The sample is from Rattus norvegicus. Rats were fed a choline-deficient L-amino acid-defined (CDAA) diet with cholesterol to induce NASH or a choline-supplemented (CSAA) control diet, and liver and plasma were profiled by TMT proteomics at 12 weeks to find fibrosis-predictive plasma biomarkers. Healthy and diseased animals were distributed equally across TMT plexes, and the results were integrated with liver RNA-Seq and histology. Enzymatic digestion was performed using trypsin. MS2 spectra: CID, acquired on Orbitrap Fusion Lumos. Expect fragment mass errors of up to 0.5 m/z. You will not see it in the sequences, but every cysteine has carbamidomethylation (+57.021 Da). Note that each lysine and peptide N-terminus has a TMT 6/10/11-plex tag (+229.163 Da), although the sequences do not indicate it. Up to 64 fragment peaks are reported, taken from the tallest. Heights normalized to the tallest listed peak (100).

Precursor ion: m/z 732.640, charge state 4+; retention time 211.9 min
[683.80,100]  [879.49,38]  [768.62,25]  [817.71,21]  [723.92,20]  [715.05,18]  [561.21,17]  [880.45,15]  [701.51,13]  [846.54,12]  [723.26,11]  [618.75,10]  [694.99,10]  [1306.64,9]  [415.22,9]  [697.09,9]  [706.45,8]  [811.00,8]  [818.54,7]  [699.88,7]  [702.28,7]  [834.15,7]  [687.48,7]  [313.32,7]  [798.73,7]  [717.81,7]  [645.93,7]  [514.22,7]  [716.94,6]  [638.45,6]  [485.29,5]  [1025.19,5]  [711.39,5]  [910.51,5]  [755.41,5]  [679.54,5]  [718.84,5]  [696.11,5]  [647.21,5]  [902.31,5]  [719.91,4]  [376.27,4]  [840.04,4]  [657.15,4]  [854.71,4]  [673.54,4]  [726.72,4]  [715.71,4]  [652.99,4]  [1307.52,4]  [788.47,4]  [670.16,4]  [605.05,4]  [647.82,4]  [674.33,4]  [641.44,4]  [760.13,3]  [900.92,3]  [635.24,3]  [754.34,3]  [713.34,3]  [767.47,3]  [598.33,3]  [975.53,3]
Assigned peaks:
598.33  y4
879.49  y7
697.09  y10^2+
811.00  y12^2+
706.45  b4
768.62  b12^2+
817.71  b13^2+
1025.19  b15^2+
618.75  y8^2+ or b9^2+
846.54  y13^2+ or b14^2+
880.45  y7 M+1
Proposed peptides:
1. ALEYACGIEAEVVGKPSPEFFR, probability 99%
PTMs: only the fixed ones
Formula: C128[13C]8H209N29[15N]2O38S
Monoisotopic mass: 2926.5305 Da
Explained intensity: 27%
Order not shown by the fragments: A1-Y4, A5-A10, E11-V12, G14-K15, P16-P18, E19-R22